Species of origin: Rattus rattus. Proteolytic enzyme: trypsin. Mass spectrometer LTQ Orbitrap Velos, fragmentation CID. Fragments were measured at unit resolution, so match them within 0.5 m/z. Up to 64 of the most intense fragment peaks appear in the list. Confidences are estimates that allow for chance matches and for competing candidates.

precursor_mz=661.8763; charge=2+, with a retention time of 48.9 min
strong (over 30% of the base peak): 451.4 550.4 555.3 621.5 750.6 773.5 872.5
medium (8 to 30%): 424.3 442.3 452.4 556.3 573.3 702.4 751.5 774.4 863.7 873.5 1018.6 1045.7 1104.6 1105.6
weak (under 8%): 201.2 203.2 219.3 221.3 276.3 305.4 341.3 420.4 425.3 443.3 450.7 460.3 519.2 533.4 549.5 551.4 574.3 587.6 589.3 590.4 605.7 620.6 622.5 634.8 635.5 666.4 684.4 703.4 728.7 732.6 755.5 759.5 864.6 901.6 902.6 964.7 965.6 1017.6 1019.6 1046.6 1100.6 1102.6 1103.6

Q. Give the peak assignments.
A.
  341.3 b4-H2O
  442.3 b5-H2O
  443.3 b5-H2O M+1
  451.4 y1
  452.4 y1 M+1
  460.3 b5
  550.4 y2
  551.4 y2 M+1
  555.3 b6-H2O
  556.3 b6-H2O M+1
  573.3 b6
  574.3 b6 M+1
  621.5 y3
  622.5 y3 M+1
  684.4 b7-H2O
  702.4 b7
  703.4 b7 M+1
  732.6 y4-H2O
  750.6 y4
  751.5 y4 M+1
  755.5 b8-H2O
  773.5 b8
  774.4 b8 M+1
  863.7 y5
  864.6 y5 M+1
  872.5 b9
  873.5 b9 M+1
  964.7 y6
  965.6 y6 M+1

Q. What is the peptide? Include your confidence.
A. [Acetyl]-AGSTTIEAVK[iTRAQ8plex]
Chance of being right: 0.99

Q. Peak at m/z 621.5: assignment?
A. The signal at m/z 621.5 corresponds to y3, namely the last 3 residues (AVK), charge 1+.

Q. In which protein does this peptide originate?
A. Tropomyosin alpha-3 chain (Tpm3, Q63610, Rattus norvegicus), residues 2 to 11; it is shared, with other genes numbering 1.